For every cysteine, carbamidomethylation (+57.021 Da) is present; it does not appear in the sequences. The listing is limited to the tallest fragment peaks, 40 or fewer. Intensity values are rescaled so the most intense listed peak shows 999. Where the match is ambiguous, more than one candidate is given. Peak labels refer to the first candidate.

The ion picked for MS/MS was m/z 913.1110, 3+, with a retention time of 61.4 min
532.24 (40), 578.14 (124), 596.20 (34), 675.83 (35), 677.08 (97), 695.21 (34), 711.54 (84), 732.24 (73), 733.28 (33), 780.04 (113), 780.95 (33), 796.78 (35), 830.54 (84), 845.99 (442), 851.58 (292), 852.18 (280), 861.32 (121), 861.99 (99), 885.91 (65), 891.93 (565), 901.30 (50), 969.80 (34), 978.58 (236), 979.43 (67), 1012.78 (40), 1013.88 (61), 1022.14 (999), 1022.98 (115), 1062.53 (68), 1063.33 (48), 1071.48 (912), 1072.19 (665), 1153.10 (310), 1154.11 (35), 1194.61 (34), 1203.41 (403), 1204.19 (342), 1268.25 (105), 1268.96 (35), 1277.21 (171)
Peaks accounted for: y5 532.24; y7 732.24; y14(2+) 711.54; y15(2+) 780.04; y16(2+) 861.32; y18(2+) 978.58; y19(2+) 1022.14; y20(2+) 1071.48; y21(2+) 1153.10; y23(2+) 1277.21; b5 596.20; b6 695.21; y20-18(2+) 1062.53; y22-18(2+) 1194.61; y23-18(2+) 1268.25; b5-18 578.14; y22(2+) or y12 1203.41; y7 iso1 733.28
Candidates, best first:
1. AIM(ox)TYVSSFYHAFSGAQKAETAANR (prob. 99%)
Modified residues: oxidation on M3; Formula: C121H181N33O38S; Theoretical neutral mass: 2736.2966 Da; Precursor error: +5.3 ppm; Share of listed intensity explained: 53%; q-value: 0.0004; Measured neutral mass: 2736.311 Da; Order not fixed by the main ion series: A1-I2, M3-T4, S8-F9, A12-K18, A19-E20, T21-R25

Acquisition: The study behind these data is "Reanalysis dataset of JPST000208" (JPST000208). Sampled organism(s): Homo sapiens. Sample conditions: material: cultured cells; health: colorectal cancer; mixed cell lines: SW480 (non-metastatic) and SW620 (metastatic). The enzyme used for digestion was trypsin. Instrument for these spectra: LTQ Orbitrap Velos. Fragment m/z values are accurate only to about 0.5.